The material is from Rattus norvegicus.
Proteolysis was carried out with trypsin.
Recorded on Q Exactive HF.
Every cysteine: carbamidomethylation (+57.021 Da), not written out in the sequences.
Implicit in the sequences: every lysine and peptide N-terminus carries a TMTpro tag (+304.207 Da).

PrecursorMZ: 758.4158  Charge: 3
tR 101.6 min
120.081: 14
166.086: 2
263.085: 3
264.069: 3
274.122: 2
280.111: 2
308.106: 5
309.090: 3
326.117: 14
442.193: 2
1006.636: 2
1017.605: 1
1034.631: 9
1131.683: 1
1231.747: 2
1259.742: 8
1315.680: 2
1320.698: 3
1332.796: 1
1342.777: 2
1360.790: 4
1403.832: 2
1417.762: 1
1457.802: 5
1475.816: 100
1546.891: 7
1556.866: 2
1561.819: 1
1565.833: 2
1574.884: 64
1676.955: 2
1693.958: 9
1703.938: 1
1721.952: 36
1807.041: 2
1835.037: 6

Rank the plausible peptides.
LRPLSYPQTDVFLICF, 0.99

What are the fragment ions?
* 166.086 = y1
* 326.117 = y2
* 1034.631 = b6
* 1131.683 = b7
* 1259.742 = b8
* 1360.790 = b9
* 1475.816 = b10
* 1574.884 = b11
* 1721.952 = b12
* 1835.037 = b13
* 308.106 = y2-H2O
* 1017.605 = b6-NH3
* 1342.777 = b9-H2O
* 1457.802 = b10-H2O
* 1556.866 = b11-H2O
* 1703.938 = b12-H2O
* 1006.636 = a6
* 1231.747 = a8
* 1332.796 = a9
* 1546.891 = a11
* 1693.958 = a12
* 1807.041 = a13
* 274.122 = int(IC)
* 442.193 = int(PQTD)
* 120.081 = imm(F)

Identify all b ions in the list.
b6, b7, b8, b9, b10, b11, b12 and b13.

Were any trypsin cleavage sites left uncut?
None were missed.